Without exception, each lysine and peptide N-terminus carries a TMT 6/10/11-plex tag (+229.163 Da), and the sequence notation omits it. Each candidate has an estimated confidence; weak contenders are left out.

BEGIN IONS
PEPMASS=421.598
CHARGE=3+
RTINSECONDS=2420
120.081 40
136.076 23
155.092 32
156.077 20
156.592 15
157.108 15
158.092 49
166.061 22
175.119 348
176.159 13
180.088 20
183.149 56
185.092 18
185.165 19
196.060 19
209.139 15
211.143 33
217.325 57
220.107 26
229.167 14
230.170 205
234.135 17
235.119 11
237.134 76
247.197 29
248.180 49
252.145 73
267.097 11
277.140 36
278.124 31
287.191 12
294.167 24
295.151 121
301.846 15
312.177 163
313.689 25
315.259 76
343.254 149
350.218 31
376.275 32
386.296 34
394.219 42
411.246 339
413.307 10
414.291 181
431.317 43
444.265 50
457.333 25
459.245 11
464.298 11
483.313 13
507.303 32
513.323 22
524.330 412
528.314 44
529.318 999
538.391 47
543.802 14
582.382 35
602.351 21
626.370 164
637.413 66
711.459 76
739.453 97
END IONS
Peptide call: LADPLIVHR 99%
Modifications: only the fixed ones | Bond coverage: 8 of 8 | Precursor neutral mass: 1261.772 Da
Fragment annotation:
156.59 y2++
157.11 y1-H2O
158.09 y1-NH3
175.12 y1
183.15 int. PL-CO
209.14 int. VH-CO
211.14 int. PL
230.17 cleaved tag
237.13 int. VH
294.17 y2-H2O
295.15 y2-NH3
312.18 y2
315.26 a1
343.25 b1
350.22 int. IVH
386.30 a2
394.22 y3-NH3
411.25 y3
414.29 b2
507.30 y4-NH3
524.33 y4
529.32 b3
626.37 b4
637.41 y5
711.46 a5
739.45 b5

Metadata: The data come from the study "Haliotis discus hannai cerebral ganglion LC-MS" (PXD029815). Source species: Haliotis discus hannai. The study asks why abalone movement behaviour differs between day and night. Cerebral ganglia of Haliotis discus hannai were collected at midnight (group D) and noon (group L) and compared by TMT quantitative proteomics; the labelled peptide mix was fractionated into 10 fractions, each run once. Protease for the digest: trypsin. Instrument used: LTQ FT. Fragmentation used: HCD.